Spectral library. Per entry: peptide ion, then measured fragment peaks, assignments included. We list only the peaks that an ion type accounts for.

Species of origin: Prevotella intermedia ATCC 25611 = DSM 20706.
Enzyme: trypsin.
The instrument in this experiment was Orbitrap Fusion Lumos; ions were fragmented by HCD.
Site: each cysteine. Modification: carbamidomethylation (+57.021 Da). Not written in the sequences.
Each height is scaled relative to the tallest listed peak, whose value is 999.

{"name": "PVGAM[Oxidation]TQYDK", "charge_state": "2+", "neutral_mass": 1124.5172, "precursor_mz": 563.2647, "masses": [84.080, 129.102, 130.086, 136.075, 147.112, 169.133, 197.128, 254.150, 262.139, 292.129, 325.188, 377.150, 425.203, 472.220, 531.268, 554.264, 554.769, 654.308, 701.331, 737.350, 801.341, 808.382, 865.403, 872.378, 929.400, 964.466, 979.422, 1028.468], "heights": [64, 361, 96, 145, 252, 999, 330, 99, 50, 35, 47, 28, 87, 38, 106, 27, 31, 100, 39, 28, 54, 54, 575, 45, 798, 139, 35, 213], "ion": ["imm. K-NH3", "y1-H2O", "y1-NH3", "imm. Y", "y1", "a2", "b2", "b3", "y2", "QY internal", "b4", "M[Oxidation]TQ internal", "y3", "b5", "p-CH4SO^2+", "p-H2O^2+", "p-H2O^2+ isotope", "y5", "b7", "y6-CH4SO", "y6", "y7-CH4SO", "y8-CH4SO", "y7", "y8", "y9-CH4SO", "b9", "y9"]}
Chance of being right: 99%

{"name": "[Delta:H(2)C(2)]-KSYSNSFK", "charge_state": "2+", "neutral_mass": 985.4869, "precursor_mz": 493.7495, "masses": [84.080, 87.055, 101.107, 120.080, 127.122, 129.102, 130.086, 136.075, 147.112, 155.117, 224.139, 225.123, 294.180, 381.213, 484.743, 485.236, 582.289, 589.260, 606.287, 675.307, 676.292, 693.317, 745.351, 814.372, 822.371, 823.363, 832.381, 840.386], "heights": [332, 38, 37, 538, 117, 594, 230, 155, 472, 270, 30, 39, 115, 64, 78, 999, 68, 93, 75, 102, 266, 145, 187, 30, 49, 30, 330, 66], "ion": ["imm. K-NH3", "imm. N", "imm. K", "imm. F", "a1", "y1-H2O", "y1-NH3", "imm. Y", "y1", "b1", "b2-H2O", "b2-NH3", "y2", "y3", "p-H2O^2+", "p-NH3^2+", "y5", "b5-NH3", "b5", "b6-H2O", "b6-NH3", "b6", "y6", "y7-H2O", "b7-H2O", "b7-NH3", "y7", "b7"]}
Chance of being right: 90%

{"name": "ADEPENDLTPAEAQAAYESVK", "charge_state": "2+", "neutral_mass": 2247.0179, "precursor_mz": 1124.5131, "masses": [129.102, 147.112, 333.213, 341.145, 456.172, 462.255, 497.235, 569.257, 625.317, 696.356, 754.249, 767.391, 895.447, 966.489, 1095.526, 1166.564, 1263.618, 1364.664, 1477.749], "heights": [81, 120, 71, 133, 356, 62, 90, 62, 120, 118, 89, 97, 68, 136, 67, 64, 999, 334, 96], "ion": ["y1-H2O", "y1", "y3", "PEN internal", "PEND internal", "y4", "PAEAQ internal", "PENDL internal", "y5", "y6", "b7-NH3", "y7", "y8", "y9", "y10", "y11", "y12", "y13", "y14"]}
Chance of being right: 99%